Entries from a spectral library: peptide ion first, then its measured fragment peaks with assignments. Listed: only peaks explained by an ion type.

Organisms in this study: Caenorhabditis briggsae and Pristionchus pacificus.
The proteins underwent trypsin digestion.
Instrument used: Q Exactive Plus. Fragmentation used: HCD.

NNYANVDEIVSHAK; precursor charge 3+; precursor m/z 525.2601
110.072=20(Imm-H)  129.102=62(y1-H2O)  130.087=26(y1-NH3)  136.076=100(Imm-Y)  147.113=36(y1)  212.067=27(b2-NH3)  229.093=43(b2)  349.152=15(internal NYA)
355.209=15(y3)  442.242=42(y4)  541.310=66(y5)  556.290=59(y10²⁺)  577.236=14(b5)  591.809=29(y11²⁺)  673.338=13(y12²⁺)  783.441=23(y7)
898.464=51(y8)
Certainty: confident